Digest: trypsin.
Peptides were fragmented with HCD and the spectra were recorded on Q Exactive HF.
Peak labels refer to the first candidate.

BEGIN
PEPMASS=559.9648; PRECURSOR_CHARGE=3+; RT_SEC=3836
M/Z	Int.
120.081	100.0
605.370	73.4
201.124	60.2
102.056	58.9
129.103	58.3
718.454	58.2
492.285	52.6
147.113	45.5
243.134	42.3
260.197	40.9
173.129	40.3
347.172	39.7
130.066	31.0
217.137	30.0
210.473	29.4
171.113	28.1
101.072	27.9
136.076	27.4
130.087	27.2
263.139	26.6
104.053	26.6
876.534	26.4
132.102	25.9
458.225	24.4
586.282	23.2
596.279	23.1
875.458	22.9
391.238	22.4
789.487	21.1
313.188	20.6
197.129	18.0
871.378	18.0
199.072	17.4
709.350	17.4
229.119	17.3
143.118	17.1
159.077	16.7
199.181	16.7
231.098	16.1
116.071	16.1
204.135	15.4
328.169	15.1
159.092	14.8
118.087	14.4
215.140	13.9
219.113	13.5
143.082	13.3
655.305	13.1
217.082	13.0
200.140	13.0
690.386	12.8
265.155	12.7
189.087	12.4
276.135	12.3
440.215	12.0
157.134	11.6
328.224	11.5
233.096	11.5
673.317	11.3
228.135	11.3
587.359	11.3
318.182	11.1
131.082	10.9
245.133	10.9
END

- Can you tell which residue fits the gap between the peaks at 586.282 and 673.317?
  The observed gap, 87.035, agrees with the residue mass of serine (S), 87.032.

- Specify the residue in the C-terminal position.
  That is lysine (K).

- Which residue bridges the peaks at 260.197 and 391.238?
  A difference of 131.041 is observed; it matches methionine (M), residue mass 131.040.

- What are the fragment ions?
  y1 147.113 | y2 260.197 | y3 391.238 | y4 492.285 | y5 605.370 | y6 718.454 | y7 789.487 | b4 458.225 | b6 586.282 | b7 673.317 | y1-H2O 129.103 | y1-NH3 130.087 | y5-H2O 587.359 | b4-H2O 440.215 | b7-H2O 655.305 | b9-H2O 871.378 | int. VGA 228.135 | int. LLT 328.224 | imm(E) 102.056 | imm(M) 104.053

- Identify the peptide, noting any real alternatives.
  1) DDKVGASESALLTMLK | confident

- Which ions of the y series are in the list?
  y1, y2, y3, y4, y5, y6 and y7.